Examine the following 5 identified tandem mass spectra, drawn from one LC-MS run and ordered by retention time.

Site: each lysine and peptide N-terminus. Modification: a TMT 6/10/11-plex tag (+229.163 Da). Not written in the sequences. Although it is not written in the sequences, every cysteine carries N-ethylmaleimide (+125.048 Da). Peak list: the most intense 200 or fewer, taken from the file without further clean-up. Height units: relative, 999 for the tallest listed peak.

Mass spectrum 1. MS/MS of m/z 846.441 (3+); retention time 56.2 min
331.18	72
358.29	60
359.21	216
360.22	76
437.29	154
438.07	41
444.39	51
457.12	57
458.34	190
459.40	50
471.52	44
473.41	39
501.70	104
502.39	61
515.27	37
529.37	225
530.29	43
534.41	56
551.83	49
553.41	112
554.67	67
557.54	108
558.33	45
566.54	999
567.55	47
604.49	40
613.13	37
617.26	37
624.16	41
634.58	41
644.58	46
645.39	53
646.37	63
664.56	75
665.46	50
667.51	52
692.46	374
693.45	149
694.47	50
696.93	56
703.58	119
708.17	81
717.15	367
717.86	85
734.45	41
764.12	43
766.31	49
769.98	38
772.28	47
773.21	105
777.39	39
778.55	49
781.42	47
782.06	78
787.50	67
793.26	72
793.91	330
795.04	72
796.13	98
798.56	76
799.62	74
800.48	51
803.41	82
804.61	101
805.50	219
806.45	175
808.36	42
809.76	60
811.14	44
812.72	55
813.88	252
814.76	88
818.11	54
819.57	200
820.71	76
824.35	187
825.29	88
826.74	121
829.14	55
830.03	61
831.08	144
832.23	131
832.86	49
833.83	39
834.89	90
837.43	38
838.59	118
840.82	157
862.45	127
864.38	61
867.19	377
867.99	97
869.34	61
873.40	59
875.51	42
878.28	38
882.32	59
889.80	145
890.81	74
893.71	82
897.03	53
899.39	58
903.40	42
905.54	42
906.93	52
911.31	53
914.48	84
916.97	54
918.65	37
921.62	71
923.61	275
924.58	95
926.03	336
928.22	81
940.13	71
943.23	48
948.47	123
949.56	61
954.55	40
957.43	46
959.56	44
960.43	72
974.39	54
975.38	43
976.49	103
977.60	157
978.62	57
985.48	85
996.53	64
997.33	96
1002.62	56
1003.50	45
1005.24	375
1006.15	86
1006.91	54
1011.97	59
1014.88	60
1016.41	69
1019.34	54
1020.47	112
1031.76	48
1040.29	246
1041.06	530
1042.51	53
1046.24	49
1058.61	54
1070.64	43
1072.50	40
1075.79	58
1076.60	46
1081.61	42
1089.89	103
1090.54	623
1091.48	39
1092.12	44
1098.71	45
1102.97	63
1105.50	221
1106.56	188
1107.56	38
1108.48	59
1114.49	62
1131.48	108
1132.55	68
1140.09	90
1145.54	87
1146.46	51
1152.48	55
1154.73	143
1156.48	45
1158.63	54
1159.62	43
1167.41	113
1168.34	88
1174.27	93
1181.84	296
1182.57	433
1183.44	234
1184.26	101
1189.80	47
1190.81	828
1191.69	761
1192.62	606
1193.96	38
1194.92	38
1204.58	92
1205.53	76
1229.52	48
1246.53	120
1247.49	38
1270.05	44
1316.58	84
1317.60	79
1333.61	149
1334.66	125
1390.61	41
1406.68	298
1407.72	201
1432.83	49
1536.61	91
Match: EVAYLGNEVSDEECLKR
Estimated confidence: very high
Mods: only the fixed ones | Formula: C104[13C]8H179N25[15N]2O37S | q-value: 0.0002 | Protein's organism: Mus musculus | Residues whose order the peaks leave open: L15-K16
Peaks accounted for: 359.21 (b1+); 360.22 (b1+ isotope); 437.29 (y4++); 458.34 (b2+); 459.40 (b2+ isotope); 529.37 (b3+); 530.29 (b3+ isotope); 553.41 (b8++); 566.54 (y6++); 645.39 (y3+); 692.46 (b4+); 693.45 (b4+ isotope); 717.15 (y9++); 787.50 (b5-H2O+); 805.50 (b5+); 838.59 (y11++); 862.45 (b6+); 867.19 (y12++); 923.61 (y13++); 976.49 (b7+); 1002.62 (y5+); 1005.24 (y14++); 1090.54 (y16++); 1105.50 (b8+); 1106.56 (b8+ isotope); 1131.48 (y6+); 1132.55 (y6+ isotope); 1182.57 (b16++); 1204.58 (b9+); 1205.53 (b9+ isotope); 1246.53 (y7+); 1247.49 (y7+ isotope); 1333.61 (y8+); 1334.66 (y8+ isotope); 1406.68 (b11+); 1407.72 (b11+ isotope); 1432.83 (y9+)

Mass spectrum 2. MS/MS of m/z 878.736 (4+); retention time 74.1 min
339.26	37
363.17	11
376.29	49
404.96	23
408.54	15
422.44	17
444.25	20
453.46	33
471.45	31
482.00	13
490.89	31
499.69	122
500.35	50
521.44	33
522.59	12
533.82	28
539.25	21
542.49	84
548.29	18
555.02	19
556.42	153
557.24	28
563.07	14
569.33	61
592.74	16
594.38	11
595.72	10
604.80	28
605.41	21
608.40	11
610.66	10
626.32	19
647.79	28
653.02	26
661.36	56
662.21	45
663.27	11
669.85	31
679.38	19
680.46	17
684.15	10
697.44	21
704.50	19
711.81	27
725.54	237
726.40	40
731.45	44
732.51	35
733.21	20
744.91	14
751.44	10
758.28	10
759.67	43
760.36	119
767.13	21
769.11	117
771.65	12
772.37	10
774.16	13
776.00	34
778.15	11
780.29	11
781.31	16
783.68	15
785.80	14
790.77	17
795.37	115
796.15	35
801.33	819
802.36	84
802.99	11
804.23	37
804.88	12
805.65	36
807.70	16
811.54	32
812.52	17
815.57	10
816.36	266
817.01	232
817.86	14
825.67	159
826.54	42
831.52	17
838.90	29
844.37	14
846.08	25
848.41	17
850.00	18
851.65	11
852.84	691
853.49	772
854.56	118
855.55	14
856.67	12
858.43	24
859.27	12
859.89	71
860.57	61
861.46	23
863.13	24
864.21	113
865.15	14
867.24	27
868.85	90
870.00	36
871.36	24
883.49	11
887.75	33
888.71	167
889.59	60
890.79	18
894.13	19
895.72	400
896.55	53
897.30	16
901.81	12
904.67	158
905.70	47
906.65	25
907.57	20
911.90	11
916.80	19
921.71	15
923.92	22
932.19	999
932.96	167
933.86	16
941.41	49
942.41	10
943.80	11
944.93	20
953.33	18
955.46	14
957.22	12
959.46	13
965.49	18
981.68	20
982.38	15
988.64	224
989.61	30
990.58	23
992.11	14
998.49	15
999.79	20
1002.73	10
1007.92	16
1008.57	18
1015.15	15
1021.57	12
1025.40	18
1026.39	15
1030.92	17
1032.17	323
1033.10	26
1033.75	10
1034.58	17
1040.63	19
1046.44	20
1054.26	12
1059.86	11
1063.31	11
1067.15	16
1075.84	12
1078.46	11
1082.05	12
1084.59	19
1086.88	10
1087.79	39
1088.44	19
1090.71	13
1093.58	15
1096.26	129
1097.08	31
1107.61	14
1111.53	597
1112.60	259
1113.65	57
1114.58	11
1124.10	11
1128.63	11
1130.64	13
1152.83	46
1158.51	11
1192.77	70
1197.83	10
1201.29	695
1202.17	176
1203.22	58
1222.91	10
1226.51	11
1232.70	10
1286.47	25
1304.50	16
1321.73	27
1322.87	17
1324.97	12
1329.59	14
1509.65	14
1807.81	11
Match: THSGLTDGIPLQSISAPGSGIWSDGKDK
Estimated confidence: very high
Mods: only the fixed ones | Formula: C146[13C]12H254N37[15N]3O49 | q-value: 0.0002 | Protein's organism: Mus musculus | Residues whose order the peaks leave open: T1-D7, P17-G18, S19-D27
Peaks accounted for: 376.29 (y1+); 499.69 (b8++); 556.42 (b9++); 725.54 (b5+ or b12++); 769.11 (b13++ or y18+++); 776.00 (y10++); 801.33 (y19+++); 816.36 (b14-H2O++); 825.67 (b14++); 852.84 (y12++); 868.85 (b15++); 888.71 (y13++); 895.72 (b16-H2O++); 904.67 (b16++); 932.19 (y14++); 941.41 (b7+); 942.41 (b7+ isotope); 988.64 (y15++); 1032.17 (y16++); 1096.26 (y17++); 1111.53 (b9+); 1112.60 (b9+ isotope); 1152.83 (y18++); 1201.29 (y19++); 1286.47 (y21++); 1321.73 (b11+); 1322.87 (b11+ isotope)

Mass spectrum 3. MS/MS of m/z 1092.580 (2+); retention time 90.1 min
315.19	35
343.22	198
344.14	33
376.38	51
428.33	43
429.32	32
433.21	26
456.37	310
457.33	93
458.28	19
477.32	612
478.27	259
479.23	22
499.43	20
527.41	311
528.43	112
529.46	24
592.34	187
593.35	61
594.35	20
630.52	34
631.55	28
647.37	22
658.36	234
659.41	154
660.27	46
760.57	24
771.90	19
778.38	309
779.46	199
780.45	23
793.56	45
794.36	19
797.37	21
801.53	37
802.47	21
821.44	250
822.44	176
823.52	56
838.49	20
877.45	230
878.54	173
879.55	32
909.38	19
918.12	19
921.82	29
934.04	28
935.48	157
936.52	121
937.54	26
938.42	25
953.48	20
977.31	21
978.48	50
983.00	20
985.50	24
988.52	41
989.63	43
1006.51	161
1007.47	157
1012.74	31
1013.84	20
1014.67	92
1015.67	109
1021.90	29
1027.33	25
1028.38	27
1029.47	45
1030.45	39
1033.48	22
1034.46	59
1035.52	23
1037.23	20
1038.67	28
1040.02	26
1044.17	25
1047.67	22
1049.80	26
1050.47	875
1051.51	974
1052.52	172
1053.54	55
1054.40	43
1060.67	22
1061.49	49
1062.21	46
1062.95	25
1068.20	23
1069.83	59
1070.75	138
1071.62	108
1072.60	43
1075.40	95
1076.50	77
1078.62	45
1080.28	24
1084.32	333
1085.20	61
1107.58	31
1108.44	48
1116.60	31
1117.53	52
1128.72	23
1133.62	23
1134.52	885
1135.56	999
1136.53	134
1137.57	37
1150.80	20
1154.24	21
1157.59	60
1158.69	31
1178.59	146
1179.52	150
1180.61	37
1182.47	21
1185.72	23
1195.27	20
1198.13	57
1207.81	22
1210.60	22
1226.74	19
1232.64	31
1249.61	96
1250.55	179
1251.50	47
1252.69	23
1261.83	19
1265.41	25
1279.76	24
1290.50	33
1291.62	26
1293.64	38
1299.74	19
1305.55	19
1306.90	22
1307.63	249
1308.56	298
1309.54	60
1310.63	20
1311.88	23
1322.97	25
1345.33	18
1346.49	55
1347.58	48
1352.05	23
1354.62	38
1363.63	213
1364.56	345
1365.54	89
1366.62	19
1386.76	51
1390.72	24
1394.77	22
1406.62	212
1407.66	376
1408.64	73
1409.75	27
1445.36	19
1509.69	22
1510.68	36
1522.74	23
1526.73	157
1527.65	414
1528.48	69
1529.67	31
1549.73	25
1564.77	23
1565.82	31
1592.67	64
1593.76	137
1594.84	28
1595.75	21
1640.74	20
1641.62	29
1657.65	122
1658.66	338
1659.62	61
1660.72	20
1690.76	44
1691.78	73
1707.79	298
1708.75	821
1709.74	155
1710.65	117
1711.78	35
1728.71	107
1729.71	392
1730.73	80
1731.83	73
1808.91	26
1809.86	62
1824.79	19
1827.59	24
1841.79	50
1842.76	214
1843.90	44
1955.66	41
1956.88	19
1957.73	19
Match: LIAMYNDGAEVWDTK
Estimated confidence: very high
Mods: only the fixed ones | Formula: C93[13C]8H156N20[15N]2O29S | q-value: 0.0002 | Protein's organism: Mus musculus | Residues whose order the peaks leave open: none
Peaks accounted for: 315.19 (a1+); 343.22 (b1+); 376.38 (y1+); 428.33 (a2+); 456.37 (b2+); 457.33 (b2+ isotope); 477.32 (y2+); 478.27 (y2+ isotope); 499.43 (a3+); 527.41 (b3+); 528.43 (b3+ isotope); 592.34 (y3+); 593.35 (y3+ isotope); 658.36 (b4+); 778.38 (y4+); 779.46 (y4+ isotope); 821.44 (b5+); 877.45 (y5+); 935.48 (b6+); 988.52 (y6-H2O+); 1006.51 (y6+); 1033.48 (b7-NH3+); 1050.47 (b7+); 1107.58 (b8+); 1116.60 (y8-H2O+); 1117.53 (y8-NH3+); 1134.52 (y8+); 1178.59 (b9+); 1249.61 (y9+); 1290.50 (b10-NH3+); 1291.62 (b10-NH3+ isotope); 1307.63 (b10+); 1363.63 (y10+); 1406.62 (b11+); 1509.69 (y11-NH3+); 1526.73 (y11+); 1564.77 (a12+); 1592.67 (b12+); 1657.65 (y12+); 1690.76 (b13-NH3+); 1707.79 (b13+); 1728.71 (y13+); 1808.91 (b14+); 1841.79 (y14+)

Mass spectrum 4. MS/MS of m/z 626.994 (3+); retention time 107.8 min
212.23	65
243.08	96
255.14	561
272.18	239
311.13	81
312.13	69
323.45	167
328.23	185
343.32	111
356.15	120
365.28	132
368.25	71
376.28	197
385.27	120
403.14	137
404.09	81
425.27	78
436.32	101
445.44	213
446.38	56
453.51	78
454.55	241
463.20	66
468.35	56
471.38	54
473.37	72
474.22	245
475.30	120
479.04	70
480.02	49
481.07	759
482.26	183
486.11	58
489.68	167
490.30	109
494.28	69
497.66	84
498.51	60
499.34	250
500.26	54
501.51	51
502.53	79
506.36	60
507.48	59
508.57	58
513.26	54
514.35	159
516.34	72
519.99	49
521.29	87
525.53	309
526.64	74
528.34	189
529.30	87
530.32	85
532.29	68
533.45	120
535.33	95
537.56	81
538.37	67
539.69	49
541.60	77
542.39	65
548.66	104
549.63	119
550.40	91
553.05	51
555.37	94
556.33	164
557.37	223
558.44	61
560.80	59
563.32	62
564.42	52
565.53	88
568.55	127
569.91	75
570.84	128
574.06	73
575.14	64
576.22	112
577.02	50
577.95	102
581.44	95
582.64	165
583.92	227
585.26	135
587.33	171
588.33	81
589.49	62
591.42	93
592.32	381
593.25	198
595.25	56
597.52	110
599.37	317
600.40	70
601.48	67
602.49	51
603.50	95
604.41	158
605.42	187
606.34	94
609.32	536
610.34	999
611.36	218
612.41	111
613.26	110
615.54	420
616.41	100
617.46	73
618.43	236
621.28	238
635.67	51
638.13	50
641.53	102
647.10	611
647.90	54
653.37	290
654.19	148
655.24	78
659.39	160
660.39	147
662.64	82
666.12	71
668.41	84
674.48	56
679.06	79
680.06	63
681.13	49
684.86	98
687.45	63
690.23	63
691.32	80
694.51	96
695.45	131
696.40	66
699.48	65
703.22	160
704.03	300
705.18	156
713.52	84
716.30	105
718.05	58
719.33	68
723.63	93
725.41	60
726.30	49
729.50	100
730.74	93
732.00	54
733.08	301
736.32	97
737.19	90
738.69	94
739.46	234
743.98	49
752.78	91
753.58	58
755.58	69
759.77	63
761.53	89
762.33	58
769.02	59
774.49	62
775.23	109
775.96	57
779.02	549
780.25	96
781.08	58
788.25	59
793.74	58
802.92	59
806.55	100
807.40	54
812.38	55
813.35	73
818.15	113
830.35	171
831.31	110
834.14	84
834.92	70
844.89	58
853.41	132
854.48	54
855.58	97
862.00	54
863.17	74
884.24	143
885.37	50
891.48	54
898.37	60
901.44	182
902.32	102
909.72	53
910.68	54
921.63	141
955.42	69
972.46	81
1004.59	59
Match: LSTQFTAANELACR
Estimated confidence: high
Mods: only the fixed ones | Formula: C78[13C]4H132N21[15N]O26S | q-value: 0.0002 | Protein's organism: Mus musculus | Residues whose order the peaks leave open: S2-Q4, C13-R14
Peaks accounted for: 343.32 (b1+); 403.14 (y2+); 474.22 (y3+); 481.07 (b7-H2O++); 525.53 (b8++); 587.33 (y4+); 588.33 (y4+ isotope); 647.10 (b10++); 659.39 (b4+); 716.30 (y5+); 806.55 (b5+); 807.40 (b5+ isotope); 830.35 (y6+); 831.31 (y6+ isotope); 901.44 (y7+); 902.32 (y7+ isotope); 972.46 (y8+)

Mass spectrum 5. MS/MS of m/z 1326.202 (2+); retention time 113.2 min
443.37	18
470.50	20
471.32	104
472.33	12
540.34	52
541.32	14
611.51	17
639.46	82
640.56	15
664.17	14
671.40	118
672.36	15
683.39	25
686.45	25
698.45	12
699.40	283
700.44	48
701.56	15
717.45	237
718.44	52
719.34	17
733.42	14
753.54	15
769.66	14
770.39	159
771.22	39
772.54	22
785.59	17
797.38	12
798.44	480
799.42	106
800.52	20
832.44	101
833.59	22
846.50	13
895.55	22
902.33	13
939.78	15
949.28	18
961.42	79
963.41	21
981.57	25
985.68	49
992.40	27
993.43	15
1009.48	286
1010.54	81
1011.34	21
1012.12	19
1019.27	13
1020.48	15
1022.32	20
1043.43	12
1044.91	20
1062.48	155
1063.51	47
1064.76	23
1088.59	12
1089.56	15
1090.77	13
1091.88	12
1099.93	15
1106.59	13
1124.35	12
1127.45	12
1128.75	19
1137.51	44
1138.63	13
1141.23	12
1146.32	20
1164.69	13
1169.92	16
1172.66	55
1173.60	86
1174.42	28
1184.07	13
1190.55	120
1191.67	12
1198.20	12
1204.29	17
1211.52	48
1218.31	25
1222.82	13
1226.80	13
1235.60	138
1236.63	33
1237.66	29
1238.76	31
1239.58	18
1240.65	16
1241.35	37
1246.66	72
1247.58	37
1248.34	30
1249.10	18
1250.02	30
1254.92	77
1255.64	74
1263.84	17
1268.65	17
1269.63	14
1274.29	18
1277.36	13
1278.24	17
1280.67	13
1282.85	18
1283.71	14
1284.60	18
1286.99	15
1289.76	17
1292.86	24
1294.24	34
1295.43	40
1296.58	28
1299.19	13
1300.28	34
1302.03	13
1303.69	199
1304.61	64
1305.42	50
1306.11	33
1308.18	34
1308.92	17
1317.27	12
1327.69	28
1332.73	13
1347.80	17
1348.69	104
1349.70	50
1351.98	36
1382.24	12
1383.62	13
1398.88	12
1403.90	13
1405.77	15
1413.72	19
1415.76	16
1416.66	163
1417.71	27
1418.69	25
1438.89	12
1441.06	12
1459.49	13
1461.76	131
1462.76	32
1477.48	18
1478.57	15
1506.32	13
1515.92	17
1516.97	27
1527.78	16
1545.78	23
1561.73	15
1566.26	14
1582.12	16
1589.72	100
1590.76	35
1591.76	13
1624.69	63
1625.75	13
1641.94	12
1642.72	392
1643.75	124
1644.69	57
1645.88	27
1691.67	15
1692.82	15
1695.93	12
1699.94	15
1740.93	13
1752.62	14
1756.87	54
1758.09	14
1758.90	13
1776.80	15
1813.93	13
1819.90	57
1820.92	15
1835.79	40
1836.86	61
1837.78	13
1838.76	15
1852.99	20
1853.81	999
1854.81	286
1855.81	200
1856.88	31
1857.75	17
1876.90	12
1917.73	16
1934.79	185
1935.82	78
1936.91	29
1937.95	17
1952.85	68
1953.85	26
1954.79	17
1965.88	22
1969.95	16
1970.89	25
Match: LQCVPNPELLQTEDCLK
Estimated confidence: very high
Mods: only the fixed ones | Formula: C111[13C]8H193N25[15N]2O36S2 | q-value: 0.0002 | Protein's organism: Mus musculus | Residues whose order the peaks leave open: L1-Q2, C3-V4, C15-K17
Peaks accounted for: 471.32 (b2+); 671.40 (a3+); 699.40 (b3+ or y3-H2O+); 717.45 (y3+); 718.44 (y3+ isotope); 770.39 (a4+); 798.44 (b4+); 799.42 (b4+ isotope); 832.44 (y4+); 833.59 (y4+ isotope); 895.55 (b5+); 961.42 (y5+); 981.57 (a6+); 992.40 (b6-NH3+); 993.43 (b6-NH3+ isotope); 1009.48 (b6+); 1010.54 (b6+ isotope); 1062.48 (y6+); 1063.51 (y6+ isotope); 1173.60 (y7-NH3+); 1174.42 (y7-NH3+ isotope); 1190.55 (y7+); 1191.67 (y7+ isotope); 1235.60 (b8+); 1236.63 (b8+ isotope); 1303.69 (y8+); 1304.61 (y8+ isotope); 1348.69 (b9+); 1349.70 (b9+ isotope); 1416.66 (y9+); 1417.71 (y9+ isotope); 1461.76 (b10+); 1462.76 (b10+ isotope); 1545.78 (y10+); 1589.72 (b11+); 1590.76 (b11+ isotope); 1642.72 (y11+); 1643.75 (y11+ isotope); 1756.87 (y12+); 1819.90 (b13+); 1820.92 (b13+ isotope); 1836.86 (y13-NH3+); 1837.78 (y13-NH3+ isotope); 1853.81 (y13+); 1854.81 (y13+ isotope)

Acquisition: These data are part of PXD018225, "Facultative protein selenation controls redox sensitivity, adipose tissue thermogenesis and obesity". Sample from Mus musculus. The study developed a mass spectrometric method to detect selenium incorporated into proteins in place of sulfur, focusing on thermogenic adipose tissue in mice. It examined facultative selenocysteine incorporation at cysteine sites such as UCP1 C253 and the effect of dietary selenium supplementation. Enzyme: trypsin. How were the spectra acquired? On LTQ Orbitrap Velos, using CID. Fragments were measured at unit resolution, so match them within 0.5 m/z.